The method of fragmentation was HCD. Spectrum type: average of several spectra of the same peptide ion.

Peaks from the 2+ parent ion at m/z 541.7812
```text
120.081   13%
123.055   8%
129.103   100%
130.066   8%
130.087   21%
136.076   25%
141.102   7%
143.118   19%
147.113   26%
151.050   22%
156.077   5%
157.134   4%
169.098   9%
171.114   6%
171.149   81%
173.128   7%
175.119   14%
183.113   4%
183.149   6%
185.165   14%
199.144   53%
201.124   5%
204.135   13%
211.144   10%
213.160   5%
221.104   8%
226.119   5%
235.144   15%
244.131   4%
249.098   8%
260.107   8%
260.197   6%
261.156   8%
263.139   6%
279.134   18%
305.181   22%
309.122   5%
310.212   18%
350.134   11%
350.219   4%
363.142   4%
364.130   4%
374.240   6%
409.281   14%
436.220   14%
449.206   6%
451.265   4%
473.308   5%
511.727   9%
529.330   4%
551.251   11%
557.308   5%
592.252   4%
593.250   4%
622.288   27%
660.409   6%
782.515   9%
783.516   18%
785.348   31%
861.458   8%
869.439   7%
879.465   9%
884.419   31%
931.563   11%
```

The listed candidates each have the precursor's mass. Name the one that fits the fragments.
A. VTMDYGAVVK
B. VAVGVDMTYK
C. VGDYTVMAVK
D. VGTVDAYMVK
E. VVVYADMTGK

VVVYADMTGK (E). For the b and y ions, the match counts are 3 for A, 2 for B, 1 for C, 1 for D and 9 for E.

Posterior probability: 99%
Marked peaks:
y1 +K: 147.11
y2 +G: 204.14
y3 +T: 305.18
y4 +M: 436.22
y5 +D: 551.25
y6 +A: 622.29
y7 +Y: 785.35
y8 +V: 884.42
b2 +VV: 199.14
y1-H2O: 129.10
y1-NH3: 130.09
a2: 171.15
internal VY-CO: 235.14
internal VY: 263.14
internal YAD: 350.13
internal VYAD: 449.21
imm Y: 136.08